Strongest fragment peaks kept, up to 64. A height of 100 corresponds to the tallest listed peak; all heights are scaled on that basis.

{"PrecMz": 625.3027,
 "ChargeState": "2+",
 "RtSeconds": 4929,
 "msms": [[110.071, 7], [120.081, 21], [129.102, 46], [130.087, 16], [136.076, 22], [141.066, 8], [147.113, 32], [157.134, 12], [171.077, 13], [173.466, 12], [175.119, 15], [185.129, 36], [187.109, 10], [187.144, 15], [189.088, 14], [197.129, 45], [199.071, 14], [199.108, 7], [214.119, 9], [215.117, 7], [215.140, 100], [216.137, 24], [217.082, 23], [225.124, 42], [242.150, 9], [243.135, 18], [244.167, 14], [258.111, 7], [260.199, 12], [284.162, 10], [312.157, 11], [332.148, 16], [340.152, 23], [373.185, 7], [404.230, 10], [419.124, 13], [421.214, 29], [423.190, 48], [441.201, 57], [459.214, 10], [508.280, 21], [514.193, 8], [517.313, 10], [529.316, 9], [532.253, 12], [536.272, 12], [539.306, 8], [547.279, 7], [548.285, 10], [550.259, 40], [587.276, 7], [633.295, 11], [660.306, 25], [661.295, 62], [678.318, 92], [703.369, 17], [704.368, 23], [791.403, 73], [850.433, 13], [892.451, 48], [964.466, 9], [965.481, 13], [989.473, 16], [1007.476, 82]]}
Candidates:
1. ELDTIQEC[Carboxymethyl]IK (prob. 99%)
Calculated monoisotopic mass: 1248.5908 Da
Error: +0.1 ppm
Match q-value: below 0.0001
Protein: Uveal autoantigen with coiled-coil domains and ankyrin repeats (UACA, Q9BZF9)
Location: 973-982
Order not shown by the fragments: E1-L2
Ions assigned: y1 at 147.113, y2 at 260.199, y3 at 421.214, y4 at 550.259, y5 at 678.318, y6 at 791.403, y7 at 892.451, y8 at 1007.476, b2 at 243.135, b4 at 459.214, y1-H2O at 129.102, y1-NH3 at 130.087, y4-H2O at 532.253, y5-H2O at 660.306, y5-NH3 at 661.295, y8-H2O at 989.473, b2-H2O at 225.124, b3-H2O at 340.152, b4-H2O at 441.201, a2 at 215.140, int DT-CO at 189.088, int DT-H2O at 199.071, int DT at 217.082, int IQ at 242.150, int QE at 258.111, int QEC[Carboxymethyl] at 419.124

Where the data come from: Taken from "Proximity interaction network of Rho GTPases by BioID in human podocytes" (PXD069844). Taxon: Homo sapiens. Sample conditions: material: immortalized podocytes, streptavidin pulldown; treatment: BioID bait Cdc42; genotype: wild type. Peptides were produced with trypsin as the protease. Note that the instrument was Orbitrap Fusion.